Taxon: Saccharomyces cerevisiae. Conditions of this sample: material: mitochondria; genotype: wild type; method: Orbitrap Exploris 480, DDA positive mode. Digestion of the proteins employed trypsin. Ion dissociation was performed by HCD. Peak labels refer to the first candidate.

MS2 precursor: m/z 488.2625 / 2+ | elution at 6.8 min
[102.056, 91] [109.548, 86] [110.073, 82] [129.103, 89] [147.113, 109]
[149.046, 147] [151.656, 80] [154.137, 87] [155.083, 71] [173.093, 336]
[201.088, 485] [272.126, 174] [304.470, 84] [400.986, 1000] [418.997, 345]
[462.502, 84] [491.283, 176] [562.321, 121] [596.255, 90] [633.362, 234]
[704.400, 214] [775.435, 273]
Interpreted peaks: [(147.113, "y1"), (491.283, "y5"), (562.321, "y6"), (633.362, "y7"), (704.400, "y8"), (775.435, "y9"), (201.088, "b2"), (272.126, "b3"), (129.103, "y1-H2O"), (173.093, "a2"), (102.056, "imm E")]
Possible sequences:
* AEAAAASSGLK - high, 99%
Chemical formula: C40H70N12O16; Precursor mass error: +7.3 ppm; Intensity explained: 52%; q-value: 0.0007; Protein's organism: Saccharomyces cerevisiae; Peptide ends: one end was not made by the enzyme